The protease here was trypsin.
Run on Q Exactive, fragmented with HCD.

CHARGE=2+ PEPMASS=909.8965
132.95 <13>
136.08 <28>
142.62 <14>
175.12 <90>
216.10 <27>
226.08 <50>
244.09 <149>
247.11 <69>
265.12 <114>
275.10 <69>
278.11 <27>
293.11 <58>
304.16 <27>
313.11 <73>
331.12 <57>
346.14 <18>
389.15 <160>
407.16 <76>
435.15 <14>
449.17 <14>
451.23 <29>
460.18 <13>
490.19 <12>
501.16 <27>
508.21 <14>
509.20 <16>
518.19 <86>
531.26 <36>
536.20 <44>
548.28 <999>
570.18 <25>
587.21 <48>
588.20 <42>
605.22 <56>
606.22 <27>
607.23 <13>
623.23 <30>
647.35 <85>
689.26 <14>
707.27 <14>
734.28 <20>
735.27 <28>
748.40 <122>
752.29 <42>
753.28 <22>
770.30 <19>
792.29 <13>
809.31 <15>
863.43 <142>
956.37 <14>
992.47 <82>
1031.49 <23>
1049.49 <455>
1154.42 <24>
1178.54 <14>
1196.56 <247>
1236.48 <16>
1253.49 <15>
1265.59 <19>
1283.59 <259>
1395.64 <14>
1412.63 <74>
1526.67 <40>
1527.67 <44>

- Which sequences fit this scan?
  EYNESFGEDTVPFER, probability 0.99

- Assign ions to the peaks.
  - 548.28: y4
- 1049.49: y9
- 1283.59: y11
- 1196.56: y10
- 389.15: b3-H2O
- 244.09: int(NE)
- 863.43: y7
- 748.40: y6
- 265.12: a2
- 175.12: y1
- 518.19: b4-H2O
- 647.35: y5
- 992.47: y8
- 407.16: b3
- 1412.63: y12
- 313.11: int(NES-H2O)
- 275.10: b2-H2O
- 293.11: b2
- 331.12: int(NES)
- 605.22: b5-H2O
- 226.08: int(NE-H2O)
- 536.20: b4
- 1527.67: y13 isotope
- 752.29: b6-H2O
- 1526.67: y13
- 531.26: y4-NH3
- 623.23: b5
- 451.23: y3
- 136.08: imm Y
- 278.11: int(YN)
- 216.10: int(NE-CO)
- 304.16: y2
- 1154.42: b10-H2O
- 1031.49: y9-H2O
- 1265.59: y11-H2O
- 770.30: b6
- 809.31: b7-H2O
- 1253.49: b11-H2O
- 449.17: int(FGED)
- 508.21: a4
- 956.37: b8
- 1178.54: y10-H2O